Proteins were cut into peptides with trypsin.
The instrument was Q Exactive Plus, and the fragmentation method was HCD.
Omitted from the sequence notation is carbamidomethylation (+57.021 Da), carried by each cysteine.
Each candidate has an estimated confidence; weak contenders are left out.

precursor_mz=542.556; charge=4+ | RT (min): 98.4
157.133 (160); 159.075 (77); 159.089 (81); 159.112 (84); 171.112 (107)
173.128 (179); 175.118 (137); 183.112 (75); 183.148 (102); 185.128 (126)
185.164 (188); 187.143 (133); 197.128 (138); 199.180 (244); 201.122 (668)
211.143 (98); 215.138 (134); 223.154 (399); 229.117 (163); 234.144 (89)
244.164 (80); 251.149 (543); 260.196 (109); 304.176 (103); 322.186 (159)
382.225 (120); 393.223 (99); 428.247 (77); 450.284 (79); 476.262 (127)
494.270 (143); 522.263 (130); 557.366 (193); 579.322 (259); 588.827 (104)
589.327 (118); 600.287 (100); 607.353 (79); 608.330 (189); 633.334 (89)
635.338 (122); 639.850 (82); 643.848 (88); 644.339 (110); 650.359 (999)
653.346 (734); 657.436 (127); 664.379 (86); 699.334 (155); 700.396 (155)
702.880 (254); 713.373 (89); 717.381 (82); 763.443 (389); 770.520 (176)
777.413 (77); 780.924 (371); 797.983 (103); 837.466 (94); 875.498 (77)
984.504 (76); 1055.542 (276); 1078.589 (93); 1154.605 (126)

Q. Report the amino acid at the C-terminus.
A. Lysine (K).

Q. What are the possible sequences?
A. HLAATLGVARDAEVIAERFK
Reliability: 99%
Runners-up: none found

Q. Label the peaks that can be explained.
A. {"450.284": "y3", "579.322": "y4", "650.359": "y5", "780.924": "y14++", "837.466": "y15++", "251.149": "b2", "322.186": "b3", "393.223": "b4", "494.270": "b5", "607.353": "b6", "664.379": "b7", "763.443": "b8", "382.225": "b8++", "588.827": "b12++", "653.346": "b13++", "702.880": "b14++", "633.334": "y5-NH3", "476.262": "b5-H2O", "644.339": "b13-H2O++", "223.154": "a2", "157.133": "int LA-CO", "171.112": "int LG", "185.128": "int LA", "187.143": "int TL-CO", "197.128": "int TL-H2O", "201.122": "int EV-CO", "215.138": "int TL", "229.117": "int EV", "304.176": "int RF", "589.327": "b12++ M+1"}

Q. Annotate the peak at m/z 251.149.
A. Peak m/z 251.149 -> b2: the first 2 residues (HL), charge 1+.